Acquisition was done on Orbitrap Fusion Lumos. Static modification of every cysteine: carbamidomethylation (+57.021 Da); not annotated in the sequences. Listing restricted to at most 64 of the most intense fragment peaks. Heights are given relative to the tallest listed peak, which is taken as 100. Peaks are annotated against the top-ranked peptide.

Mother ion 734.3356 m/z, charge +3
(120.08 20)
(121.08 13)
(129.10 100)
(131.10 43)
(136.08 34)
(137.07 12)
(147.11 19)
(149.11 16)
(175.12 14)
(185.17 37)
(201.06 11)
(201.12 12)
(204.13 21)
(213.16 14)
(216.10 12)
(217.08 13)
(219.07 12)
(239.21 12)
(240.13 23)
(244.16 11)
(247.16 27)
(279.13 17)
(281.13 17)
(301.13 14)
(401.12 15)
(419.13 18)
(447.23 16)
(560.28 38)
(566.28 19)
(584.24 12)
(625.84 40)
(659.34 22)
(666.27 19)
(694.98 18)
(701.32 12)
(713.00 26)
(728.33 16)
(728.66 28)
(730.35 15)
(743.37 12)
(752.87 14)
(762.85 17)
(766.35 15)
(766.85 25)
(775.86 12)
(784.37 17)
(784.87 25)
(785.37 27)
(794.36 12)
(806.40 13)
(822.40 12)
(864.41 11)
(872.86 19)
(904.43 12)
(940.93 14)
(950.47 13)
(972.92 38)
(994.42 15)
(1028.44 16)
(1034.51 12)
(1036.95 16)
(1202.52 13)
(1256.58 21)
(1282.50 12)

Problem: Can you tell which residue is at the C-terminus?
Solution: K = lysine.

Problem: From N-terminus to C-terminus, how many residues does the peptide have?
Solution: It has 19 residues.

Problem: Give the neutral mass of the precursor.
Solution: Computed: 2199.985 Da. Method: (m/z − 1.00728) × 3.

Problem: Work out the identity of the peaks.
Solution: y1 +K = 147.11, y2 +G = 204.13, y6 = 666.27, y7 +K = 794.36, y10^2 +EDE = 584.24, y11 +D = 1282.50, y15^2 = 872.86, y17^2 +SI = 972.92, y18^2 +Q = 1036.95, b6 = 659.34, b7 +F = 806.40, b9 +LD = 1034.51, y1-H2O = 129.10, y17-CH4SO^2 = 940.93, y18-NH3^2 = 1028.44, b2-NH3 = 240.13, b2-H2O^2 = 120.08, precursor-CH4SO^3 = 713.00, precursor-H2O^3 = 728.33, precursor-NH3^3 = 728.66

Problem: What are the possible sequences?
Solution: KQSISDFLDEDEKADM[Oxidation]EGK (99%)